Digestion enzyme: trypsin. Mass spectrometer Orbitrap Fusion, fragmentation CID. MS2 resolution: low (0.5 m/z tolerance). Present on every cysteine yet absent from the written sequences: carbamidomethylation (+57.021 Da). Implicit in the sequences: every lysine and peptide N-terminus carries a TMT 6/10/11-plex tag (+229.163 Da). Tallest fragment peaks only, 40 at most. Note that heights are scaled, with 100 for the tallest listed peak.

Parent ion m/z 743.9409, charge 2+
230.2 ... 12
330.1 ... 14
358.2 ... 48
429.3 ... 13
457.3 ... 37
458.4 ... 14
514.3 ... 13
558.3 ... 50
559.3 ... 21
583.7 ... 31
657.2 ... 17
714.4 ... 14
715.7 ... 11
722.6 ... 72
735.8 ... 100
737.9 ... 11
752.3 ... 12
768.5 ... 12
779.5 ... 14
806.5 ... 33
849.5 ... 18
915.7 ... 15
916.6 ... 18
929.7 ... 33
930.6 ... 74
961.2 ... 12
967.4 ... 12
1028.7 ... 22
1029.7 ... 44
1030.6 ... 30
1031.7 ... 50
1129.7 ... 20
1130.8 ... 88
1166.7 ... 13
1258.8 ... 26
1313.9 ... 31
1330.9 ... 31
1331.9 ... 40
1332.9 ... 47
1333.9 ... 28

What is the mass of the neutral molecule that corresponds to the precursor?
1485.867 Da, calculated as (m/z − 1.00728) × 2.

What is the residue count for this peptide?
Its length is 10 residues.

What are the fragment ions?
ion	m/z
y7	929.7
y9	1129.7
b1	358.2
b2	457.3
b3	558.3
b5	768.5
b6	915.7
b7	1028.7
b8 2+	583.7
b9 2+	657.2
a1	330.1
a2	429.3
precursor-NH3 2+	735.8
b2 isotope	458.4
b3 isotope	559.3

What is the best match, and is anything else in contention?
- QVTPLFIHFR, probability 99%

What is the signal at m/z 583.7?
Peak m/z 583.7 -> b8 2+: the first 8 residues (QVTPLFIH), charge 2+.